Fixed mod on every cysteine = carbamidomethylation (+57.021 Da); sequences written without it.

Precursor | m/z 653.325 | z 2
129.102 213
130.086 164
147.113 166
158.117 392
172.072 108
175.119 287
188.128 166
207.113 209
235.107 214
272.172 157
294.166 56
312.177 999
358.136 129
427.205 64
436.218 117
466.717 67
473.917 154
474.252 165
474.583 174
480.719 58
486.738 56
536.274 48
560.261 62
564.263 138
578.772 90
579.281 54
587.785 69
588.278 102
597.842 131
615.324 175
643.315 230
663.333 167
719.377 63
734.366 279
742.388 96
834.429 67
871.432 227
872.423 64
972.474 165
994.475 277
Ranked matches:
#1 SFVTHAVHDHR [0.99]
Molecular formula: C57H84N20O16; Share of listed intensity explained: 58%; Bonds covered: 9 of 10; Precursor neutral mass: 1304.635 Da
Ion assignments:
129.102 213 unassigned
130.086 164 unassigned
147.113 166 unassigned
158.117 392 unassigned
172.072 108 unassigned
175.119 287 y1
188.128 166 unassigned
207.113 209 a2
235.107 214 b2
272.172 157 unassigned
294.166 56 y2-H2O
312.177 999 y2
358.136 129 unassigned
427.205 64 y3
436.218 117 y7++
466.717 67 unassigned
473.917 154 unassigned
474.252 165 unassigned
474.583 174 unassigned
480.719 58 unassigned
486.738 56 y8++
536.274 48 y9++
560.261 62 unassigned
564.263 138 y4
578.772 90 unassigned
579.281 54 unassigned
587.785 69 unassigned
588.278 102 unassigned
597.842 131 unassigned
615.324 175 a6
643.315 230 b6
663.333 167 y5
719.377 63 unassigned
734.366 279 y6
742.388 96 b7
834.429 67 unassigned
871.432 227 y7
872.423 64 unassigned
972.474 165 y8
994.475 277 b9

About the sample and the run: Origin (species): Homo sapiens. Experimental condition: run type: fraction series; strain: HEK293; material: cells; dose: 250 µg peptide; fraction: 06. Digestion protease: trypsin. Fragmentation | HCD.